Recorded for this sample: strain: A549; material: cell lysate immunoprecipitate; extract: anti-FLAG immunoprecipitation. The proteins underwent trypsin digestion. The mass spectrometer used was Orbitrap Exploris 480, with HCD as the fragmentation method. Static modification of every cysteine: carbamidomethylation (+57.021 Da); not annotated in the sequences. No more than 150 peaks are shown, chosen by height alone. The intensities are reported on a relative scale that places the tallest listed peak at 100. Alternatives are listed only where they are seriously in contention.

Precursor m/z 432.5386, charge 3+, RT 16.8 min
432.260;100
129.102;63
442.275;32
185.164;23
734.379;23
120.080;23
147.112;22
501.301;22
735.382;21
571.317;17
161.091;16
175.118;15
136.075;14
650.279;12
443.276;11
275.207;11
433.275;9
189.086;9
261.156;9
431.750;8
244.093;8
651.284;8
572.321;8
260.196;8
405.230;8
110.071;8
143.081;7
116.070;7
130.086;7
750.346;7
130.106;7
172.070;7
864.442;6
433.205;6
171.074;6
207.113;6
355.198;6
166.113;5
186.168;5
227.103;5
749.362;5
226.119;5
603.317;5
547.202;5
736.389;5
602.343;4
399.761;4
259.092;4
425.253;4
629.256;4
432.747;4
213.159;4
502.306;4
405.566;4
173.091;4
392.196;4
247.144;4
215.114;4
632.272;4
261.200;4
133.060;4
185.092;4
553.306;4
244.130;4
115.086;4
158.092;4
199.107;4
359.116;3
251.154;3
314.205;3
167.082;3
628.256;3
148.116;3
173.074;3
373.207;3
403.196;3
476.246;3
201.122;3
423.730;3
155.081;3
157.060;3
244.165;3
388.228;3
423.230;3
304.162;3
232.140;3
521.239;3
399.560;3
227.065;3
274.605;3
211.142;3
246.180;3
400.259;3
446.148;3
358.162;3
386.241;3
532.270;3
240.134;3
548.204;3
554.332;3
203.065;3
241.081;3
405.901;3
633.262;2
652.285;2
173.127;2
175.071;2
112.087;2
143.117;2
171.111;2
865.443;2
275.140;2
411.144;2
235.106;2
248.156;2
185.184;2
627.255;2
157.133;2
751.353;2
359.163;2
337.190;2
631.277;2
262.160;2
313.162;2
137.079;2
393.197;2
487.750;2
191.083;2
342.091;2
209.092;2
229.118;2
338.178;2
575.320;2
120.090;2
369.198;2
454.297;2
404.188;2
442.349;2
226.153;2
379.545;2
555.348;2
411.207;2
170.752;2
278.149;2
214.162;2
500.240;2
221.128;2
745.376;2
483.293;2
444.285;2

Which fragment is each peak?
| m/z | ion |
|---|---|
| 120.08 | imm. F |
| 129.10 | y1-H2O |
| 130.09 | y1-NH3 |
| 130.11 | y1-H2O isotope |
| 147.11 | y1 |
| 148.12 | y1 isotope |
| 161.09 | a2 |
| 171.07 | b2-H2O |
| 189.09 | b2 |
| 251.15 | y4^2+ |
| 275.21 | y2 |
| 355.20 | int PEK |
| 359.12 | int DQD |
| 386.24 | y3-H2O |
| 446.15 | int SDQD |
| 483.29 | y4-H2O |
| 487.75 | y8-H2O^2+ |
| 501.30 | y4 |
| 502.31 | y4 isotope |
| 547.20 | b5 |
| 548.20 | b5 isotope |
| 602.34 | y5 |
| 864.44 | y7 |
| 865.44 | y7 isotope |

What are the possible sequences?
TSDQDFTPEKK
Probability correct: 0.99

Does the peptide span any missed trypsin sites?
1, on the C-terminal side of K10.

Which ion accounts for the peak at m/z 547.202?
m/z 547.202 = b5; the first 5 residues (TSDQD), charge 1+.

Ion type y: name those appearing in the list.
y1, y2, y4, y5 and y7.

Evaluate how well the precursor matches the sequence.
Expected m/z 432.5420; deviation -7.8 ppm.